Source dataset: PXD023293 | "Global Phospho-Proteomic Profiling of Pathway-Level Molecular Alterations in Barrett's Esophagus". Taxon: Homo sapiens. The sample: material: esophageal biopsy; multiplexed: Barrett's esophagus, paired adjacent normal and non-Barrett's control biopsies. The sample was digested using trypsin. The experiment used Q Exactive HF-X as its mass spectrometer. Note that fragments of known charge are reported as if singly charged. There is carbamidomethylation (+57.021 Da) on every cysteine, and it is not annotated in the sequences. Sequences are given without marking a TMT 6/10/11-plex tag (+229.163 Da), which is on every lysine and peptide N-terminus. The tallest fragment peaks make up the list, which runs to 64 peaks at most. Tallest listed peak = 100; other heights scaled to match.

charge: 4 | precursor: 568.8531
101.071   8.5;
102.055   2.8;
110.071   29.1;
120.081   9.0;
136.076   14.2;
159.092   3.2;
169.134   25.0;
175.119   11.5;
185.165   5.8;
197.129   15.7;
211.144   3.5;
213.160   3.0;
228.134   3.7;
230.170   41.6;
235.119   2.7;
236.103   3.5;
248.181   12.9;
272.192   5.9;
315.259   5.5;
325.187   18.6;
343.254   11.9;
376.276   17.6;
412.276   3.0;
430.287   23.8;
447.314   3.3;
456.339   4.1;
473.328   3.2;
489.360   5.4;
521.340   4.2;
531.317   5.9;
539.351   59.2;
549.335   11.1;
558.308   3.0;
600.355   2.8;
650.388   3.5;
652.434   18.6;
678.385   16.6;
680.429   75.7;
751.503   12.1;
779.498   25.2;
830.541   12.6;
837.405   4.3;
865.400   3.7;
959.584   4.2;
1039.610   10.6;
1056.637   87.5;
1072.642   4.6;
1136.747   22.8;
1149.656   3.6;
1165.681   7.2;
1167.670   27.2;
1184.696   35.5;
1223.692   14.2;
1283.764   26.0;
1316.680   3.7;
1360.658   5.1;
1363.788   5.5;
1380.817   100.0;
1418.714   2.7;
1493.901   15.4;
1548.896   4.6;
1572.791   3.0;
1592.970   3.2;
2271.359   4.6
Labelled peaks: 101.071 immonium Q, 102.055 immonium E, 110.071 immonium H, 169.134 PV-CO internal, 175.119 y1, 185.165 LV-CO internal, 197.129 PV internal, 211.144 LP internal, 213.160 LV internal, 228.134 VQ internal, 230.170 cleaved tag, 315.259 a1, 325.187 PVQ internal, 343.254 b1, 412.276 b2-H2O, 430.287 b2, 539.351 a3, 549.335 b3-H2O, 652.434 a4, 680.429 b4, 751.503 a5, 779.498 b5, 830.541 y5, 959.584 y6, 1039.610 y7-NH3, 1056.637 y7, 1167.670 y8-NH3, 1184.696 y8, 1283.764 y9, 1363.788 y10-NH3, 1380.817 y10, 1493.901 y11, 1592.970 y12
Rank 1: ISHLVLPVQPENALKR
Conf.: high
Alternative assignments: none found
Modifications: only the fixed ones
Precursor error: +0.0 ppm
Organism: Homo sapiens
Residues whose order the peaks leave open: H3-L4, N12-K15